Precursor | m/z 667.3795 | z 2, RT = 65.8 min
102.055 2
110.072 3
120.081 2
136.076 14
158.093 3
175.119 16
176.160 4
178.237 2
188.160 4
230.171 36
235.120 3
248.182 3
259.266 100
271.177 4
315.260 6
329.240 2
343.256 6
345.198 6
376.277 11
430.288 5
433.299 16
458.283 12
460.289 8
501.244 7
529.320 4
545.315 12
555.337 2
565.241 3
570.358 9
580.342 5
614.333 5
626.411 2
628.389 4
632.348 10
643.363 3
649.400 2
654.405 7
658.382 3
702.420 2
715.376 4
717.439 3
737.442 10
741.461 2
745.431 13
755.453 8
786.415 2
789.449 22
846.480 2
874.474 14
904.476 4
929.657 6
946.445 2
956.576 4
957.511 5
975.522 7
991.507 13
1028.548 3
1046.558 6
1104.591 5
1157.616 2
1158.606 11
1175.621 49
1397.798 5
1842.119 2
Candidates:
* (tmt)-LSDSLETALR, 0.99
Modified residues: a TMT 6/10/11-plex tag on the N-terminus
Molecular formula: C54[13C]4H101N14[15N]O20
Calculated mass: 1332.7452 Da
Mass error: -0.6 ppm
Explained intensity: 38%
Backbone bonds with an ion: 9 of 9
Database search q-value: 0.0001
Protein: UvrABC system protein A (uvrA, O34863)
Protein positions: 219-228
Precursor neutral mass: 1332.744 Da
Fragment annotation:
mz,ion
175.119,y1
460.289,y4
702.420,y6
789.449,y7
904.476,y8
991.507,y9
343.256,b1
430.288,b2
545.315,b3
632.348,b4
745.431,b5
874.474,b6
975.522,b7
1046.558,b8
158.093,y1-NH3
271.177,y2-NH3
614.333,b4-H2O
957.511,b7-H2O
1028.548,b8-H2O
315.260,a1
717.439,a5
846.480,a6
658.382,parent-H2O++
102.055,imm(E)
230.171,cleaved tag
Probably mixed in: (tmt)-DIPVTYAC(cam)ATLGEM(ox)GR [z=3] - b2 458.283, b3 555.337, y5 565.241, b4 654.405, b5 755.453

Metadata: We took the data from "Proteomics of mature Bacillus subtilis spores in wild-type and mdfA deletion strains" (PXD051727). The sample under study is from Bacillus subtilis PY79. Sample details: strain: PY79; material: mature spores; extract: high pH reversed-phase peptide fraction; fraction: 3. Digested with trypsin. Source instrument: Orbitrap Fusion.